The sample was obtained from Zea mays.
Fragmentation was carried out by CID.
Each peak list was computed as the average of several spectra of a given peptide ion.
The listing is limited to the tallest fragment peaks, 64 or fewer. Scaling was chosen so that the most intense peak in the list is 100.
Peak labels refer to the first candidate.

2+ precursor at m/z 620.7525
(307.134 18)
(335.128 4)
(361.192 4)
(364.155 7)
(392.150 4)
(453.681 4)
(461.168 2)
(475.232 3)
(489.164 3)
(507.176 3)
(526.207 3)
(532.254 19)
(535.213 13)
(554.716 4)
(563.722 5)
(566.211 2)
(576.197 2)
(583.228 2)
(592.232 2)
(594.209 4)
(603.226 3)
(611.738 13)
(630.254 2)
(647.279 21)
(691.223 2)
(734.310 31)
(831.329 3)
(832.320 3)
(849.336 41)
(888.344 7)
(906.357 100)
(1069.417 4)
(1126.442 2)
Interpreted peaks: 361.192 -> y2 +WR; 475.232 -> y3 +N; 532.254 -> y4 +G; 647.279 -> y5 +D; 734.310 -> y6 +S; 849.336 -> y7 +N(deam); 906.357 -> y8 +G; 453.681 -> y8++; 1069.417 -> y9 +Y; 535.213 -> y9++; 1126.442 -> y10 +G; 563.722 -> y10++; 592.232 -> y11++ +G; 335.128 -> b4; 392.150 -> b5 +G; 507.176 -> b6 +N(deam); 594.209 -> b7 +S; 630.254 -> y5-NH3; 831.329 -> y7-H2O; 888.344 -> y8-H2O; 526.207 -> y9-H2O++; 554.716 -> y10-H2O++; 583.228 -> y11-H2O++; 489.164 -> b6-H2O; 576.197 -> b7-H2O; 691.223 -> b8-H2O; 307.134 -> a4; 364.155 -> a5; 566.211 -> a7; 611.738 -> precursor-H2O++; 832.320 -> y7-H2O isotope
Candidates, best first:
1. GGGYGN(deam)SDGNWR (firm)
Modifications: deamidation on N6
Backbone bonds with an ion: 10 of 11